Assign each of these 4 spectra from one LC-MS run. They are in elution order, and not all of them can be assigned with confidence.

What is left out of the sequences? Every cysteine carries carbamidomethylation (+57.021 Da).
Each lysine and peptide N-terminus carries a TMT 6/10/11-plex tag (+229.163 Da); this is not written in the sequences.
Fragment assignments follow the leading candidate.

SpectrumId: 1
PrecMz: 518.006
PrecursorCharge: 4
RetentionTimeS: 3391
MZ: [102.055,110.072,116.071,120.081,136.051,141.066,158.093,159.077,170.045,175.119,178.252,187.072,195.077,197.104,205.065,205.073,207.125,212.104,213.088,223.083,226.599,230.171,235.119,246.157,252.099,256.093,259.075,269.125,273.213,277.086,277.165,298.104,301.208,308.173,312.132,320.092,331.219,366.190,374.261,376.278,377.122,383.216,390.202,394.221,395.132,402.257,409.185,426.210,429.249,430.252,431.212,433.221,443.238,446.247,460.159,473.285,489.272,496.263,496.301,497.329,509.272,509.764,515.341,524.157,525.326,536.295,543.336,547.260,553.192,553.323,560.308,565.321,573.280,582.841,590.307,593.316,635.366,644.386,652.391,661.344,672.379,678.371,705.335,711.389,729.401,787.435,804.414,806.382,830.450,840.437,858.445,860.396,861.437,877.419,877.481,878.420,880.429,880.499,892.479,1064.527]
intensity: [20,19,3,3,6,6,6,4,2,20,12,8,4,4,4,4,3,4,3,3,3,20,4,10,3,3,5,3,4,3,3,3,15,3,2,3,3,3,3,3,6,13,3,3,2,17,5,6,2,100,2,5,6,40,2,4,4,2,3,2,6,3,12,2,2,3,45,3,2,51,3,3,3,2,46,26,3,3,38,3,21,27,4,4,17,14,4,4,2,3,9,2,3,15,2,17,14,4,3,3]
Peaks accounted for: 175.119 y_1 +R, 246.157 y_2 +A, 383.216 y_3 +H, 496.301 y_4 +L, 553.323 y_5 +G, 277.165 y_5++, 652.391 y_6 +V, 892.479 y_8 +SH(+15.99), 1064.527 y_10 +GD, 547.260 y_15+++, 301.208 b_1 +A, 430.252 b_2 +E, 543.336 b_3 +I, 672.379 b_4 +E, 729.401 b_5 +G, 858.445 b_6 +E, 158.093 y_1-NH3, 366.190 y_3-NH3, 536.295 y_5-NH3, 635.366 y_6-NH3, 525.326 b_3-H2O, 711.389 b_5-H2O, 840.437 b_6-H2O, 273.213 a_1, 402.257 a_2, 515.341 a_3, 644.386 a_4, 830.450 a_6, 159.077 int EG-CO, 187.072 int EG, 205.065 int M(+15.99)G, 259.075 int EM(+15.99)-H2O, 277.086 int EM(+15.99), 308.173 int GLH, 320.092 int M(+15.99)GD, 102.055 immonium E, 110.072 immonium H, 230.171 intact tag
Potential peptides: {"AEIEGEM(+15.99)GDSH(+15.99)VGLHAR": "75%", "other": "25%"}

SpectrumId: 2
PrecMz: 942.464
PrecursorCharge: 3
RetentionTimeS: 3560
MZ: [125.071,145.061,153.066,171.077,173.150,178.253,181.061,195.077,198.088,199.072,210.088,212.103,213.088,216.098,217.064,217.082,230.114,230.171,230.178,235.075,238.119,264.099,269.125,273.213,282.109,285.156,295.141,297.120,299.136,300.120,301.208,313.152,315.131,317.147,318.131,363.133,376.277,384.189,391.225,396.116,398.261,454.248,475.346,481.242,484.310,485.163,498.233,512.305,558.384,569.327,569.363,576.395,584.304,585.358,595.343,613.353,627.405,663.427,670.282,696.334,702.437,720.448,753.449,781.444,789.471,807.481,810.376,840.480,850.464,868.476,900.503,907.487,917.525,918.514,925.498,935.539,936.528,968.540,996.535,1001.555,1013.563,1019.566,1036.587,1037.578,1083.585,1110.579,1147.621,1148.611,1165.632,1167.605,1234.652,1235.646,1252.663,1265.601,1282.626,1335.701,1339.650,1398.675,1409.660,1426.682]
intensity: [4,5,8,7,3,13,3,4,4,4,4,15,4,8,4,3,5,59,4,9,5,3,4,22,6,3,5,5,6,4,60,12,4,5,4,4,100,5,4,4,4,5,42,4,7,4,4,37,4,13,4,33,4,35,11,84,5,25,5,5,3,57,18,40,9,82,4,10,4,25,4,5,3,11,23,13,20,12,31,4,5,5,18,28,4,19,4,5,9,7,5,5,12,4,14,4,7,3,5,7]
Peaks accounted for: 376.277 y_1 +K, 475.346 y_2 +V, 576.395 y_3 +T, 663.427 y_4 +S, 720.448 y_5 +G, 807.481 y_6 +S, 935.539 y_7 +Q, 1036.587 y_8 +T, 1165.632 y_9 +Q(+0.98), 1252.663 y_10 +S, 301.208 b_1 +A, 398.261 b_2 +P, 512.305 b_3 +N, 613.353 b_4 +T, 781.444 b_6 +PA, 868.476 b_7 +S, 925.498 b_8 +G, 996.535 b_9 +A, 1110.579 b_10 +N, 1167.605 b_11 +G, 1282.626 b_12 +D, 1339.650 b_13 +G, 1426.682 b_14 +S, 558.384 y_3-H2O, 702.437 y_5-H2O, 789.471 y_6-H2O, 917.525 y_7-H2O, 918.514 y_7-NH3, 1019.566 y_8-NH3, 1147.621 y_9-H2O, 1148.611 y_9-NH3, 1234.652 y_10-H2O, 1235.646 y_10-NH3, 1335.701 y_11-CH4SO, 595.343 b_4-H2O, 850.464 b_7-H2O, 907.487 b_8-H2O, 1265.601 b_12-NH3, 1409.660 b_14-NH3, 273.213 a_1, 484.310 a_3, 585.358 a_4, 753.449 a_6, 840.480 a_7, 968.540 a_9, 145.061 int SG, 198.088 int NT-H2O, 199.072 int SQ(+0.98)-H2O, 212.103 int PN, 216.098 int NT, 217.064 int SM(+15.99)-H2O, 217.082 int SQ(+0.98), 230.114 int TQ, 235.075 int SM(+15.99), 295.141 int PNT-H2O, 299.136 int TQS-H2O, 300.120 int SQ(+0.98)T-H2O, 313.152 int PNT, 317.147 int TQS, 318.131 int SQ(+0.98)T, 384.189 int NTPA, 481.242 int PNTPA, 498.233 int PASGAN, 230.171 intact tag
Potential peptides: {"APNTPASGANGDGSM(+15.99)SQ(+0.98)TQSGSTVK": "75%", "APNTPASGANGDGSM(+15.99)SQTQ(+0.98)SGSTVK": "20%"}

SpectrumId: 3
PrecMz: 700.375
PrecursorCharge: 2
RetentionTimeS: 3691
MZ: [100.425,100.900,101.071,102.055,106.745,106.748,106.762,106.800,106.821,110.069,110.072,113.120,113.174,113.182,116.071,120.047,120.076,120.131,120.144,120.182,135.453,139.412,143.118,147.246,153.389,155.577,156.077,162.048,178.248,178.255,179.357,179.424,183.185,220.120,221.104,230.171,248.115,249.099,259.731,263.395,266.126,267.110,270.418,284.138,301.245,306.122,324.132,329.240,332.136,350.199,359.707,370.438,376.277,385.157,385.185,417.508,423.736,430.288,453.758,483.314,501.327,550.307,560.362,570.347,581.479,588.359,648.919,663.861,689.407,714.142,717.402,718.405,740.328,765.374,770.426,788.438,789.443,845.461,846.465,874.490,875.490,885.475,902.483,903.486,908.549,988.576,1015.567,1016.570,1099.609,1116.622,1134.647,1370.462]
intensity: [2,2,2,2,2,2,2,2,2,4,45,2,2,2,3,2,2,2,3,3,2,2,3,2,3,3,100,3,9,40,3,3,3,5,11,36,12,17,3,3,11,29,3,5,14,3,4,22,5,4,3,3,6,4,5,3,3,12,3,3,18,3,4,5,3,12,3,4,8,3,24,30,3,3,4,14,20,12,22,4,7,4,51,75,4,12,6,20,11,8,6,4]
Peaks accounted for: 156.077 y_1 +H, 284.138 y_2 +Q, 385.185 y_3 +T, 329.240 b_1 +V, 430.288 b_2 +T, 501.327 b_3 +A, 588.359 b_4 +S, 717.402 b_5 +E, 788.438 b_6 +A, 845.461 b_7 +G, 902.483 b_8 +G, 1015.567 b_9 +I, 1116.622 b_10 +T, 266.126 y_2-H2O, 267.110 y_2-NH3, 483.314 b_3-H2O, 570.347 b_4-H2O, 770.426 b_6-H2O, 301.245 a_1, 560.362 a_4, 689.407 a_5, 874.490 a_8, 101.071 immonium Q, 102.055 immonium E, 110.072 immonium H, 230.171 intact tag
Potential peptides: {"VTASEAGGITQH": "99%"}
Calculated mass: 1398.7306 Da | Share of listed intensity explained: 50% | Bond coverage: 11 of 11

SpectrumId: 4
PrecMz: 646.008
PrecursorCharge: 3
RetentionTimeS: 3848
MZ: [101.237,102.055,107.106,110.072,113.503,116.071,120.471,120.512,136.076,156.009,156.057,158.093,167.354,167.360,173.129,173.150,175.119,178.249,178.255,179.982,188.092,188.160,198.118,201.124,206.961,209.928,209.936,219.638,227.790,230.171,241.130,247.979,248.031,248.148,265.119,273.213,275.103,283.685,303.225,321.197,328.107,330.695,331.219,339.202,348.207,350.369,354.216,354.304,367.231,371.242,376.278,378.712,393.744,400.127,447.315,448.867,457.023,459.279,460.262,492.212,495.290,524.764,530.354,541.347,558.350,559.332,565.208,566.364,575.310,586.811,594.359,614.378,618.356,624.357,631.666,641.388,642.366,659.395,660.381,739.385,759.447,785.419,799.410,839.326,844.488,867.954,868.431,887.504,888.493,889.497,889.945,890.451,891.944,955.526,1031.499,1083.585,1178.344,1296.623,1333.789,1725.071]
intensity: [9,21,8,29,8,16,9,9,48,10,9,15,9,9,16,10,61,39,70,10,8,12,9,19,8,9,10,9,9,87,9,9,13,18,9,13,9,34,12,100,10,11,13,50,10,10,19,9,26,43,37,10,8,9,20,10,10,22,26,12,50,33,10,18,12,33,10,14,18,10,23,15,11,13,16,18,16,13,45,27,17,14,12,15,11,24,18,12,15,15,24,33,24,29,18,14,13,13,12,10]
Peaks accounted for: 175.119 y_1 +R, 371.242 y_3 +PV, 641.388 y_5 +NR, 321.197 y_5++, 378.712 y_6++ +D, 524.764 y_8++ +YE, 331.219 b_1 +T, 460.262 b_2 +Q(+0.98), 559.332 b_3 +V, 660.381 b_4 +T, 759.447 b_5 +V, 888.493 b_6 +E, 158.093 y_1-NH3, 354.216 y_3-NH3, 624.357 y_5-NH3, 739.385 y_6-NH3, 868.431 y_7-NH3, 1031.499 y_8-NH3, 642.366 b_4-H2O, 303.225 a_1, 102.055 immonium E, 136.076 immonium Y, 230.171 intact tag, 889.497 b_6 M+1
Potential peptides: {"TQ(+0.98)VTVEYEDNRPVR": "95%"}
Calculated mass: 1934.9901 Da | Share of listed intensity explained: 37% | Bond coverage: 10 of 13

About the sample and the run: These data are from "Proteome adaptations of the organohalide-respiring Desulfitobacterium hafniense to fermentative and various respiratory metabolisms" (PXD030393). Organism: Desulfitobacterium hafniense DCB-2. Sample conditions: strain: DCB-2; material: cells; extract: OFF-Gel peptide fraction; fraction: 03. Proteolysis: trypsin. These are HCD spectra acquired on Orbitrap Fusion Lumos.